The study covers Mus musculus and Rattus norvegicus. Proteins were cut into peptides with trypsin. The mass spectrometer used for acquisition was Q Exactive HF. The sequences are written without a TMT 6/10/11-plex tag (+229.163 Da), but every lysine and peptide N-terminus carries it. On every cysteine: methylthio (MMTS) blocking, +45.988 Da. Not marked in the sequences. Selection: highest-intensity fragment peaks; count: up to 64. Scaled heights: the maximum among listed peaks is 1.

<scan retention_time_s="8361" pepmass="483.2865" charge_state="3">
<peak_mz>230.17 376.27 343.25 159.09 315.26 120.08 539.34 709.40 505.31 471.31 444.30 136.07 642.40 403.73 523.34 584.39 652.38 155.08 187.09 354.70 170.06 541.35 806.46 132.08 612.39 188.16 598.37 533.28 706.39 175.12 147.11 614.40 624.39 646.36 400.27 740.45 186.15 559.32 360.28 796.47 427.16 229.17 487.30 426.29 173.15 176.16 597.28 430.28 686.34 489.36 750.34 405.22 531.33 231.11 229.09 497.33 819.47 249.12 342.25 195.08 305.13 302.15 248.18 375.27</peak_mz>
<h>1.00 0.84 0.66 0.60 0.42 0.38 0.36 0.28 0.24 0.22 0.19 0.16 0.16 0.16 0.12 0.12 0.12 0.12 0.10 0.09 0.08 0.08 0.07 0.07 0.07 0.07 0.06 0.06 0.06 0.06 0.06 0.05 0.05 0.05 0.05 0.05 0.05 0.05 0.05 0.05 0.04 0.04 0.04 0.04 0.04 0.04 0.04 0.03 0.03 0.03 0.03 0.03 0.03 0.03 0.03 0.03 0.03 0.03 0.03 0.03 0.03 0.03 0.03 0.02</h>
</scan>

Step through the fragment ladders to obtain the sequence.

From precursor m/z 483.2865 and charge 3+, the neutral mass comes to 1446.838 Da.

Here is the y series, read from the C-terminus and starting from water plus a proton (19.018):
y1 376.27: +357.25 = K(+229.16)
y2 505.31: +129.04 = E
y3 652.38: +147.07 = F
y4 709.40: +57.02 = G
y5 806.46: +97.06 = P
Going from the last y ion to the whole peptide (MH+): 641.38 = a stretch that the mass alone does not identify

b ions: N-terminus first, starting mass one proton (1.007):
b1 343.25: +342.24 = L/I with the terminal +229.16
b3 541.35: +198.10 = perhaps P + T (order unknown)
b4 642.40: +101.05 = T
b6 796.47: +154.07 = perhaps G + P (order unknown)
What remains between the final b ion and the whole peptide (MH+, less water)? 633.36 = a stretch that the mass alone does not identify

Together the steps give L[198.10 Da]TPGFEK, with each open stretch written as its mass. Mass does not tell L from I, so L stands for either.

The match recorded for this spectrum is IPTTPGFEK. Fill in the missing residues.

Gap 198.10 -> PT (198.100)
Peptide mass: 1446.849 Da (calculated).

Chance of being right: 0.98
What each peak is:
imm. F 120.08
internal-PG 155.08
tag ion 230.17
internal-PGF 302.15
a1 315.26
b1 343.25
y1 376.27
y5++ 403.73
y2-H2O 487.30
y2 505.31
b3-H2O 523.34
b3 541.35
a4 614.40
b4-H2O 624.39
b4 642.40
y3 652.38
y4 709.40
b6 796.47
y5 806.46